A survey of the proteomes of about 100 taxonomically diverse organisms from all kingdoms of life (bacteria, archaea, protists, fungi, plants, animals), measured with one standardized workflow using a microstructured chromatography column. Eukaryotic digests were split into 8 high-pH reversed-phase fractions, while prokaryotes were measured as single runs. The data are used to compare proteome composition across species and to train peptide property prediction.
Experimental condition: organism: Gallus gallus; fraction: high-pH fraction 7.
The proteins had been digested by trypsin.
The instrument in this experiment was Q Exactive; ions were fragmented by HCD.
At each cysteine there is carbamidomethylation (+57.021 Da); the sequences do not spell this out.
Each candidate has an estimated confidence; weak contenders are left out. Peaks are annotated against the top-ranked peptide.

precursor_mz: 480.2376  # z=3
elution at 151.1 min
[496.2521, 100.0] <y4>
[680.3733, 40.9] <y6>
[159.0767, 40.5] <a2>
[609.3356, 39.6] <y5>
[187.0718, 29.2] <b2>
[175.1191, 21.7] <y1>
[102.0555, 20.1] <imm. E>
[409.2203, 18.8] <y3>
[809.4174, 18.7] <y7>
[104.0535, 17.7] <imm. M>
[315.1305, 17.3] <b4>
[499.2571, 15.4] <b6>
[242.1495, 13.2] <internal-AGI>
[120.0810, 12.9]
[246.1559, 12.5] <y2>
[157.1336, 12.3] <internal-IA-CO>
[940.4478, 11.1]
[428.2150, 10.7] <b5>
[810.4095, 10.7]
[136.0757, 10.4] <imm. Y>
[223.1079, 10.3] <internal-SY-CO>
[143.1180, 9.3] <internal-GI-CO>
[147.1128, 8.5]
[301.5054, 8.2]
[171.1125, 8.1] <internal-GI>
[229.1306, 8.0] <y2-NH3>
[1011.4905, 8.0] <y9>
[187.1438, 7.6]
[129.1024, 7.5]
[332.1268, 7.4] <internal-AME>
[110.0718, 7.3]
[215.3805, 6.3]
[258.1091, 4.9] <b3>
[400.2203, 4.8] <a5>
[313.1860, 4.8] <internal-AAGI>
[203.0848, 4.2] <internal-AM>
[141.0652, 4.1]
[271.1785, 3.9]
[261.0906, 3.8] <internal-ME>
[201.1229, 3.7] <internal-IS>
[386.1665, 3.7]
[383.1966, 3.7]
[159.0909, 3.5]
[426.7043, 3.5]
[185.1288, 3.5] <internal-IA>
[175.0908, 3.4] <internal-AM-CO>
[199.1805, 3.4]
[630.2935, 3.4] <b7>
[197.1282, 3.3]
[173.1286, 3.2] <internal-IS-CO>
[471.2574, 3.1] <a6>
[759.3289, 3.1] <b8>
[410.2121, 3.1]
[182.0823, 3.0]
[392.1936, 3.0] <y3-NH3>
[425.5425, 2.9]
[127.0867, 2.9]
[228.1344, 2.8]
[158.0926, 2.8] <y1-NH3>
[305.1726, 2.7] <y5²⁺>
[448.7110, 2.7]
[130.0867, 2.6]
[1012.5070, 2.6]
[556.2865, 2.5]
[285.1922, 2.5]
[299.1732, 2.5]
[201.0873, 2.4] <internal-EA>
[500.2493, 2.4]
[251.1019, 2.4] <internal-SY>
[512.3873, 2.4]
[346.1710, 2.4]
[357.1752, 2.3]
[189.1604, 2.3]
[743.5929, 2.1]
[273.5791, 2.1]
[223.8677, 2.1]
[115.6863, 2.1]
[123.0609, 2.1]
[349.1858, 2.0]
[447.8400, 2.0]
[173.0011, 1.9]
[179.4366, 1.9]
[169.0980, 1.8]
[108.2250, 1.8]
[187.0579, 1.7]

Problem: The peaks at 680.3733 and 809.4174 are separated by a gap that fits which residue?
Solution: The step is 129.0441; glutamate (E) has residue mass 129.0426 and matches it.

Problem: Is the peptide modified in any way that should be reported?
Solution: Modifications to report: none.

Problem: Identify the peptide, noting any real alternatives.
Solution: DAAGIAMEAISYAR, probability 0.99

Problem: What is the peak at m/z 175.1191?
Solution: The ion y1 accounts for m/z 175.1191: the last residue (R), charge 1+.

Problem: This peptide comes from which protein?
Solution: SRP receptor alpha subunit (SRPRA, A0A8V0ZYL0, Gallus gallus), residues 503 to 516; it is shared, with other genes numbering 1.

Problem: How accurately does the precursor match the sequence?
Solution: The error is -0.9 ppm, given a calculated m/z of 480.2380.